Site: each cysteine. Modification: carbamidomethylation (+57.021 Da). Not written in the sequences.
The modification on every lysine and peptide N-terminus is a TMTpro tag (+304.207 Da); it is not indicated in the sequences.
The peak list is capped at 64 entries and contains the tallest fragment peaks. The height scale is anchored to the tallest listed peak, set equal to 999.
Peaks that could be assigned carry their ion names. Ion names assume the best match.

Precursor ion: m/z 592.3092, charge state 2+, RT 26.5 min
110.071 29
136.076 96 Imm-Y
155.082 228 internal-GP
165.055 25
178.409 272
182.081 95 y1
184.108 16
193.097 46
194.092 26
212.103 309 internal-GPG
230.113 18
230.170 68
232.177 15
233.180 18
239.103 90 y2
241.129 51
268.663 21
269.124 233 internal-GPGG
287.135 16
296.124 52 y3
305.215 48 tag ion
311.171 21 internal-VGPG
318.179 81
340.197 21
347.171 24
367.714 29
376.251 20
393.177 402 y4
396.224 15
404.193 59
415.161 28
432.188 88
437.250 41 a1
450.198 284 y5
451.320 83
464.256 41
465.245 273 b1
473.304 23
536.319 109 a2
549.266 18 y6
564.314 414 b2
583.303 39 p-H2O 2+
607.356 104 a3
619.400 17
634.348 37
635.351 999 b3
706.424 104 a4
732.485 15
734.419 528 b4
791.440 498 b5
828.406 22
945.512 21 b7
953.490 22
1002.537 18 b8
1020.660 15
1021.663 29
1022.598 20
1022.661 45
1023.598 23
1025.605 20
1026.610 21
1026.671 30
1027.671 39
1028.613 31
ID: CVAVGPGGY
Estimated probability: 0.99
Monoisotopic mass: 1182.6028 Da
Share of listed intensity explained: 77%
Cleavages seen: 8 of 8
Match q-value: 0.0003
Protein match: WD repeat-containing protein 1 (WDR1, O75083)
Location: 412-420
Species: Homo sapiens
Neutral mass: 1182.604 Da
Peptide ends: one end was not made by the enzyme
Order not shown by the fragments: none

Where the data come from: The origin of the sample is Homo sapiens. Recorded for this sample: strain: HCT116; material: cell lysate; extract: soluble fraction after 48-58 °C heat gradient; multiplexed treatments: water control, O-acetyl-ADP-ribose, ADP-ribose, nicotinamide, NAD, AMP (1 mM each). Protease used: trypsin. Instrument used: Orbitrap Fusion Lumos. Fragmentation used: HCD.